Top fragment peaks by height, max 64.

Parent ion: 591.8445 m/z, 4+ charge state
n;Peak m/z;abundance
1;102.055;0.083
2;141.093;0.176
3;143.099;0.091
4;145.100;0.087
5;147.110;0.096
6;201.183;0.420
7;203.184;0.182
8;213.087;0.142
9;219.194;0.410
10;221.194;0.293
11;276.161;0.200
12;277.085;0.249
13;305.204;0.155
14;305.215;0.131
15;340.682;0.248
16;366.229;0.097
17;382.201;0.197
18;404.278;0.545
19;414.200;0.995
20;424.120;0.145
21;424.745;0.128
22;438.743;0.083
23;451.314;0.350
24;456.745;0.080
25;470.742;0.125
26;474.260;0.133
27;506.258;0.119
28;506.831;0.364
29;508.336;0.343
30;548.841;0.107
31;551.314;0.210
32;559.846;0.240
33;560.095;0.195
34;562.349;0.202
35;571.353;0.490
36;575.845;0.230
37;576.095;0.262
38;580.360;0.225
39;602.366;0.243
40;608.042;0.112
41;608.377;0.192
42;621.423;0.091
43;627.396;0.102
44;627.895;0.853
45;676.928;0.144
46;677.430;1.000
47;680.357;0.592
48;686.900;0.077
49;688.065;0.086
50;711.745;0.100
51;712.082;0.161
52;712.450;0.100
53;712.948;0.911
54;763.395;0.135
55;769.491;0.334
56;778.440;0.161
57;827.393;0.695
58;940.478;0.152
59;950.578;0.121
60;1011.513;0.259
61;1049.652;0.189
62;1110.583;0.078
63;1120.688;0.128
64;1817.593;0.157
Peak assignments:
  102.055 immonium E
  277.085 int(M(+15.99)E)
  305.215 cleaved tag
  404.278 b(1)
  424.120 int(M(+15.99)EM(+15.99))
  451.314 y(1)
  506.831 y(3)²⁺
  551.314 b(2)
  562.349 y(2)-H2O
  571.353 y(4)²⁺
  575.845 parent-CH4SO⁴⁺
  576.095 parent-CH4SO⁴⁺ 13C
  580.360 y(2)
  627.895 y(5)²⁺
  677.430 y(6)²⁺
  680.357 b(3)
  712.948 y(7)²⁺
  763.395 b(4)-CH4SO
  769.491 y(8)²⁺
  827.393 b(4)
  940.478 b(5)
  1011.513 b(6)
  1110.583 b(7)
What it could be: {"(+304.21)-VM(+15.99)EM(+15.99)LAVLEK(+304.21)EK(+304.21)": 0.99}
Chemical formula: C83[13C]21H182N23[15N]3O30S2
Monoisotopic mass: 2363.3572 Da
Precursor mass error: -3.5 ppm
Backbone bonds with an ion: 11 of 11
Observed mass: 2363.349 Da

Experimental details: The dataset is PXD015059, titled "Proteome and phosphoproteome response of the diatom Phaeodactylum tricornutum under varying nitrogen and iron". Taxonomy: Phaeodactylum tricornutum. Experimental condition: material: cells; fraction: fraction 3. Measured on LTQ Orbitrap Velos.